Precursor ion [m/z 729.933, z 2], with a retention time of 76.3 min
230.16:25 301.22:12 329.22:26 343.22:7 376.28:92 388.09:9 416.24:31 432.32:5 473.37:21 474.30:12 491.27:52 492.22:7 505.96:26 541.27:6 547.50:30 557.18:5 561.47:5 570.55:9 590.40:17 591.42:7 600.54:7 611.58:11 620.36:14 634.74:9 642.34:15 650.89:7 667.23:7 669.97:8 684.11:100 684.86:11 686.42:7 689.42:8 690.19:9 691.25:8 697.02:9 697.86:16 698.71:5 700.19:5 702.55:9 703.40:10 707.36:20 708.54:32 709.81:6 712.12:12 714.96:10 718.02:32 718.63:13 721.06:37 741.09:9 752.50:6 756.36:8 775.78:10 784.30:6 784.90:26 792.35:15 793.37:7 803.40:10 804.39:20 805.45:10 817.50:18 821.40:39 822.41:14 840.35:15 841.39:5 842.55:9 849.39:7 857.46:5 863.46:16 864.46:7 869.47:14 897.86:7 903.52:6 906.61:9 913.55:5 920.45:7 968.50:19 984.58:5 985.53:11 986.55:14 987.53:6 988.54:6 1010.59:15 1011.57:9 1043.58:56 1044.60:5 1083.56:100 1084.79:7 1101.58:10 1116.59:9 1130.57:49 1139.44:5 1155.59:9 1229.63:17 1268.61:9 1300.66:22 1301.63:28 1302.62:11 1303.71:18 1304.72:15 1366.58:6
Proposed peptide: (+229.16)-VSPENLVDK(+229.16)
Certainty: confident
Runners-up: none close
Modified residues: a TMT 6/10/11-plex tag on the N-terminus and a TMT 6/10/11-plex tag on K9 | Calculated monoisotopic mass: 1457.8495 Da | Explained intensity: 37% | Bond coverage: 7 of 8 | From protein: Nuclear receptor corepressor 1 (NCOR1, O75376) | Position in protein: 2119-2127 | Organism: Homo sapiens
Annotated peaks: {"301.22": "a1", "329.22": "b1", "343.22": "y4-H2O++", "376.28": "y1", "416.24": "b2", "491.27": "y2", "492.22": "y2 iso1", "590.40": "y3", "591.42": "y3 iso1", "642.34": "b4", "686.42": "y4-NH3", "703.40": "y4", "721.06": "parent-H2O++", "756.36": "b5", "817.50": "y5", "869.47": "b6", "968.50": "b7", "1043.58": "y7", "1044.60": "y7 iso1", "1083.56": "b8", "1130.57": "y8"}

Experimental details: The biological material was derived from Homo sapiens. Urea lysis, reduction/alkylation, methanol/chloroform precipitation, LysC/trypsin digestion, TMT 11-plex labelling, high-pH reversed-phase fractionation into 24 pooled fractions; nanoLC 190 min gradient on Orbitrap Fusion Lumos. Sample conditions: run type: fraction series; strain: Jurkat; material: cells; health: T-cell acute lymphoblastic leukemia cell line; time: 4 hours; tmt channels: vehicle (DMSO) x3, ALV1 1 µM, ALV2 1 µM; fraction: 6. The digestion used trypsin. MS/MS on Orbitrap Fusion Lumos, fragmentation by CID. MS2 resolution: low (0.5 m/z tolerance).